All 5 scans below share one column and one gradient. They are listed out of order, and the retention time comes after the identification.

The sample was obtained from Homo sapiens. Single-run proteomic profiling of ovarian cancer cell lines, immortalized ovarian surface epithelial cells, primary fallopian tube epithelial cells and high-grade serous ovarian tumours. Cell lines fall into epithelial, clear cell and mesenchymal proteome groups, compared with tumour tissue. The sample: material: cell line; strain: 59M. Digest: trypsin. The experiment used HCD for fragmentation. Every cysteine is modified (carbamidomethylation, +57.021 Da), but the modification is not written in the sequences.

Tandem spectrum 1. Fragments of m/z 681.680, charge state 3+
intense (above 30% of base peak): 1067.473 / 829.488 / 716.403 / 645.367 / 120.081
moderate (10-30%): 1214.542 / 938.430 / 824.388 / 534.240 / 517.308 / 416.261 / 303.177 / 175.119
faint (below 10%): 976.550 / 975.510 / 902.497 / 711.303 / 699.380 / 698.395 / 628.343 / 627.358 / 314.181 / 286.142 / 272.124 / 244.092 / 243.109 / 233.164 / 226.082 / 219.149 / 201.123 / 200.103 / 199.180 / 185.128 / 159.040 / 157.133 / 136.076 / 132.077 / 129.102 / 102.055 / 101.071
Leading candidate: (+43.01)-DLSSHQLNEFLAQTLQR [0.99]
Marked peaks: 101.071 [imm. Q], 102.055 [imm. E], 120.081 [imm. F], 157.133 [internal LA-CO], 159.040 [b1+], 175.119 [y1+], 185.128 [internal LA], 200.103 [internal AQ], 201.123 [internal LS], 226.082 [internal NE-H2O], 244.092 [internal NE], 272.124 [b2+], 303.177 [y2+], 314.181 [y5-H2O++], 416.261 [y3+], 517.308 [y4+], 534.240 [b9++], 627.358 [y5-H2O+], 628.343 [y5-NH3+], 645.367 [y5+], 698.395 [y6-H2O+], 699.380 [y6-NH3+], 711.303 [b6+], 716.403 [y6+], 824.388 [b7+], 829.488 [y7+], 938.430 [b8+], 976.550 [y8+], 1067.473 [b9+], 1214.542 [b10+]
RT: 229.5 min

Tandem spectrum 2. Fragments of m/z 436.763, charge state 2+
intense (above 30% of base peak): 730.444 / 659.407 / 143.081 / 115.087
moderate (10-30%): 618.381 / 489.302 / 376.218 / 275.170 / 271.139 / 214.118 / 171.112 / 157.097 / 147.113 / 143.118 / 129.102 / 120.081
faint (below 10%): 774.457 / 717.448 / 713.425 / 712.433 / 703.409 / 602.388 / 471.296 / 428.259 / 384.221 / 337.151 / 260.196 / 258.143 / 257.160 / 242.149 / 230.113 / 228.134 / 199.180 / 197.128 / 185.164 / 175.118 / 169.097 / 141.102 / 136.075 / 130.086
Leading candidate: (+43.01)-VAGLLTQK [0.99]
Marked peaks: 115.087 [a1+], 129.102 [y1-H2O+], 130.086 [y1-NH3+], 143.081 [b1+], 143.118 [internal GL-CO], 147.113 [y1+], 171.112 [internal GL], 214.118 [b2+], 230.113 [internal TQ], 242.149 [internal AGL], 257.160 [y2-H2O+], 258.143 [y2-NH3+], 271.139 [b3+], 275.170 [y2+], 376.218 [y3+], 384.221 [b4+], 471.296 [y4-H2O+], 489.302 [y4+], 602.388 [y5+], 659.407 [y6+], 712.433 [y7-H2O+], 730.444 [y7+]
RT: 179.4 min

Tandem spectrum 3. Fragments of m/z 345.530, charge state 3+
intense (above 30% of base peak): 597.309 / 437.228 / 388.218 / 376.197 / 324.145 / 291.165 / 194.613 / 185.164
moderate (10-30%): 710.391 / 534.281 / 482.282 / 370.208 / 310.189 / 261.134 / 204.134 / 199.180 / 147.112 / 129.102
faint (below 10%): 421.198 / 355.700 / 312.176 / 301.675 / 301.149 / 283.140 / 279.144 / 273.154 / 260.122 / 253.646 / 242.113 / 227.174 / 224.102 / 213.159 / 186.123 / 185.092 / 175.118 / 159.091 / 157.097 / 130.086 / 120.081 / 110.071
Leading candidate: WHIPIPSGK [0.99]
Marked peaks: 110.071 [imm. H], 129.102 [y1-H2O+], 130.086 [y1-NH3+], 147.112 [y1+], 157.097 [internal PS-CO], 159.091 [imm. W], 185.092 [internal PS], 186.123 [y2-H2O+], 194.613 [y4++], 204.134 [y2+], 224.102 [internal PSG-H2O], 242.113 [internal PSG], 273.154 [y3-H2O+], 291.165 [y3+], 324.145 [b2+], 370.208 [y4-H2O+], 388.218 [y4+], 437.228 [b3+], 534.281 [b4+]
RT: 136.6 min

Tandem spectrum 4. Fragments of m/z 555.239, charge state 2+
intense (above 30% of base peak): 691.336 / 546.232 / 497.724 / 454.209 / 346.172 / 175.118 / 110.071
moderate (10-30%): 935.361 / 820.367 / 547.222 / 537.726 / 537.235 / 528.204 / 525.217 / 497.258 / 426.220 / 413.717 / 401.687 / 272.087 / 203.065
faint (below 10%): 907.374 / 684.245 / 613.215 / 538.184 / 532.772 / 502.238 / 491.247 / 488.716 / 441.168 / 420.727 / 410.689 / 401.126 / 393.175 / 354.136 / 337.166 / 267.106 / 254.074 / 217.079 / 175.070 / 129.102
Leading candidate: DSSEHGAGGHR [0.99]
Marked peaks: 110.071 [imm. H], 175.070 [a2+], 175.118 [y1+], 203.065 [b2+], 217.079 [internal SE], 267.106 [internal EH], 272.087 [b3-H2O+], 346.172 [y7++], 401.126 [b4-H2O+], 401.687 [y8-H2O++], 410.689 [y8++], 426.220 [y4+], 441.168 [internal SSEH], 454.209 [y9++], 488.716 [y10-H2O++], 497.258 [y5+], 497.724 [y10++], 538.184 [b5-H2O+], 546.232 [p-H2O++], 613.215 [b6+], 684.245 [b7+], 691.336 [y7+], 820.367 [y8+], 935.361 [b10+]
RT: 2.6 min

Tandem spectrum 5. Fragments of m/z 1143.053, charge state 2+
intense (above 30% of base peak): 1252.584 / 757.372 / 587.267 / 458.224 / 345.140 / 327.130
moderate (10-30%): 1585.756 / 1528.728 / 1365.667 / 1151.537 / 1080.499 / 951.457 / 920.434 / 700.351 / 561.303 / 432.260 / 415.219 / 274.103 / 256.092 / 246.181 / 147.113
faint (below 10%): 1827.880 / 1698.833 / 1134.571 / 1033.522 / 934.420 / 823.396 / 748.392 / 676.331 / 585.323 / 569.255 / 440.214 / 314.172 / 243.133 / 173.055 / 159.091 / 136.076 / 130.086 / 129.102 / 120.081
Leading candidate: (+43.01)-ETAIELGYLTAEQFDEWVK [0.99]
Marked peaks: 120.081 [imm. F], 129.102 [y1-H2O+], 130.086 [y1-NH3+], 136.076 [imm. Y], 147.113 [y1+], 159.091 [imm. W], 173.055 [b1+], 243.133 [internal IE], 246.181 [y2+], 256.092 [b2-H2O+], 274.103 [b2+], 314.172 [internal AIE], 327.130 [b3-H2O+], 345.140 [b3+], 415.219 [internal TAIE], 432.260 [y3+], 440.214 [b4-H2O+], 458.224 [b4+], 561.303 [y4+], 569.255 [b5-H2O+], 587.267 [b5+], 676.331 [y5+], 700.351 [b6+], 757.372 [b7+], 823.396 [y6+], 920.434 [b8+], 951.457 [y7+], 1033.522 [b9+], 1080.499 [y8+], 1134.571 [b10+], 1151.537 [y9+], 1252.584 [y10+], 1365.667 [y11+], 1528.728 [y12+], 1585.756 [y13+], 1698.833 [y14+], 1827.880 [y15+]
RT: 253.9 min